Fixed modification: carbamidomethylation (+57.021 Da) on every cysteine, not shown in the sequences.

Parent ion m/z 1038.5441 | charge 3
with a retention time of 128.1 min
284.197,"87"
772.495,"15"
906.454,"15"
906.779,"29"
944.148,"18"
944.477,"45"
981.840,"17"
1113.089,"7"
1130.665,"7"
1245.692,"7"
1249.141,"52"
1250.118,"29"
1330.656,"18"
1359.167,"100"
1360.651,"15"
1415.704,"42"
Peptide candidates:
1) VAIIGYGSQGHAQACNLKDSGVDVTVGLRK, probability 90%
PTMs: only the fixed ones
Monoisotopic mass: 3112.6088 Da
Mass error: +0.5 ppm
Cleavages seen: 9 of 29
Protein: Ketol-acid reductoisomerase (NADP(+)) (ilvC, Q88DZ0)
Species: Pseudomonas putida
Observed mass: 3112.610 Da
Order taken from the database: V1-A2, G7-Q9, G10-K18, S20-D23, V24-K30
Ion assignments: 284.197: b3 | 772.495: y7 | 944.148: y27^3 | 944.477: y27^3 iso1 | 981.840: y28^3 | 1113.089: y21^2 | 1130.665: y11 | 1245.692: y12 | 1249.141: y24^2 | 1330.656: y25^2 | 1359.167: y26^2 | 1415.704: y27^2

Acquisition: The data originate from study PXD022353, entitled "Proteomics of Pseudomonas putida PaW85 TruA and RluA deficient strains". Derived from Pseudomonas putida KT2440. Recorded for this sample: strain: PaW85 (KT2440 isogenic); material: whole cells; genotype: rluA deletion; medium: M9 glucose + casamino acids; time: mid-log phase. Proteolysis was carried out with trypsin. Acquisition instrument: LTQ Orbitrap XL.